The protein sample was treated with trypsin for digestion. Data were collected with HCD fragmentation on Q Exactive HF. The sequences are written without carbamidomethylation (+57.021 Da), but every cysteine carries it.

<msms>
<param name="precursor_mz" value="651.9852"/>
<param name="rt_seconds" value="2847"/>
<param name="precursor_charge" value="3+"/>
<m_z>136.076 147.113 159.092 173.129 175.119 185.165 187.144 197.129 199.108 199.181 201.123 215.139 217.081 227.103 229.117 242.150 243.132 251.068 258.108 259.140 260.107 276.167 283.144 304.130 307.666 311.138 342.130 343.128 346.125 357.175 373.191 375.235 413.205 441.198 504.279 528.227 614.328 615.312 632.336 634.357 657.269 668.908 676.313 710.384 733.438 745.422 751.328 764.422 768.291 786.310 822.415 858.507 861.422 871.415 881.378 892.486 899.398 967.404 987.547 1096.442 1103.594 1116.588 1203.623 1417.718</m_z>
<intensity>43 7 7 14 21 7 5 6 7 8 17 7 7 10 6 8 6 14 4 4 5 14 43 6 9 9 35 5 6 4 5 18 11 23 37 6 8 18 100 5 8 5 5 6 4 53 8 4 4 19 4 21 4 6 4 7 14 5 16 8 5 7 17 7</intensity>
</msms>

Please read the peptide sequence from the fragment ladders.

The precursor appears at m/z 651.9852 with charge 3+; its neutral mass is 1952.934 Da.

For the y series, read from the C-terminus and start from water plus a proton (19.018):
y1 175.119: +156.101 = R
y2 276.167: +101.048 = T
y3 375.235: +99.068 = V
y4 504.279: +129.044 = E
y5 632.336: +128.057 = Q
y6 745.422: +113.086 = L/I
y7 858.507: +113.085 = L/I
y8 987.547: +129.040 = E
y9 1116.588: +129.041 = E
y10 1203.623: +87.035 = S
y12 1417.718: +214.095 = a mass that would fit D + V
Last y -> MH+ (whole peptide): 536.22 = a gap that this step does not resolve

b ladder, starting at 1.007 for a proton, read from the N-terminus:
b2 311.138: +310.131 = a mass that would fit F + Y
b(n) 751.328: +440.190 = a gap that this step does not resolve
b(n) 967.404: +216.076 = a mass that would fit D + T, or E + S
b(n) 1096.442: +129.038 = E

Joining the ladders at b 311.138 and y 1417.718: 226.09 = a mass that would fit E + P

Combined: (310.131 Da)(226.09 Da)(214.095 Da)SEELLQEVTR. These steps give only the mass of each gap. I and L are not distinguished.

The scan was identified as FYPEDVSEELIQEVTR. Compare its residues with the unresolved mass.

310.131: FY, 310.132 by calculation
226.09: PE, 226.095 by calculation
214.095: DV, 214.095 by calculation
Total: 1952.937 Da calculated, 1952.934 Da from the precursor.

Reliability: 99%
Fragment assignments:
- y5, 632.336
- y6, 745.422
- imm Y, 136.076
- a2, 283.144
- y4, 504.279
- internal PED, 342.130
- internal PEDV, 441.198
- y1, 175.119
- y7, 858.507
- y5-17, 615.312
- y3, 375.235
- y10, 1203.623
- internal VT, 201.123
- y8, 987.547
- y2, 276.167
- internal VT-28, 173.129
- internal PE, 227.103
- b2, 311.138
- y5-18(2+), 307.666
- b9, 1096.442
- y5-18, 614.328
- internal IQ, 242.150
- b6, 751.328
- internal PEDVSE, 657.269
- internal EL-28, 215.139
- internal SE, 217.081
- y9, 1116.588
- y12, 1417.718
- internal PE-28, 199.108
- internal PEDVS, 528.227
- internal SEE, 346.125
- internal EL, 243.132
- internal EV, 229.117
- b8, 967.404
- internal QE, 258.108
- y14(2+), 822.415
- y2-17, 259.140
- internal QEV, 357.175